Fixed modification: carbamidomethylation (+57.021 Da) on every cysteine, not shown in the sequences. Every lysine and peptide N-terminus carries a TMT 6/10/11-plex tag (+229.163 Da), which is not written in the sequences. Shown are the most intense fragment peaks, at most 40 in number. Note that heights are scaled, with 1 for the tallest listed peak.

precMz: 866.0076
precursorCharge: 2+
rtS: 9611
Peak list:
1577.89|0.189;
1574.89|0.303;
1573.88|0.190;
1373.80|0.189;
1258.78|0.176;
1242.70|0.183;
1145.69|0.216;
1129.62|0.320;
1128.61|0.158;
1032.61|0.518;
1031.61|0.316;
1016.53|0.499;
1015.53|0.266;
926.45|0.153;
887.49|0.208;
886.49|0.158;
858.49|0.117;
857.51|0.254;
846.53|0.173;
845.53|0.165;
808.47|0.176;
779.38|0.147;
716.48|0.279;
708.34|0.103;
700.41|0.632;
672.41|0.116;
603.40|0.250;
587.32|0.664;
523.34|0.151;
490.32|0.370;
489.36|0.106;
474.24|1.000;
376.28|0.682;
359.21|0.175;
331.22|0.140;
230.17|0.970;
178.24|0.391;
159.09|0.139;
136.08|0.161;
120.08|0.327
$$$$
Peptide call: EDLIWELLNK
Probability correct: 0.99
Lower-ranked matches: none in contention
PTMs: only the fixed ones | Monoisotopic mass: 1730.0020 Da | Share of listed intensity explained: 58% | Bonds covered: 9 of 9 | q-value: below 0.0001 | Protein: Lactotransferrin (LTF, A0ABI7ZHK1) | Measured neutral mass: 1730.001 Da
Ion assignments: 474.24 -> b2, 230.17 -> intact tag, 376.28 -> y1, 587.32 -> b3, 700.41 -> b4, 490.32 -> y2, 1031.61 -> y6, 716.48 -> y4, 1015.53 -> b6, 603.40 -> y3, 359.21 -> b1, 846.53 -> y5 isotope, 845.53 -> y5, 886.49 -> b5, 1128.61 -> b7, 331.22 -> a1, 159.09 -> immonium W, 858.49 -> a5, 672.41 -> a4

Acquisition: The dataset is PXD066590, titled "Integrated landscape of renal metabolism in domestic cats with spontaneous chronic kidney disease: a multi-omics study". Sample from Felis catus. Recorded for this sample: material: kidney cortex. Peptides were generated by digestion with trypsin. For these measurements the instrument was Orbitrap Fusion Lumos.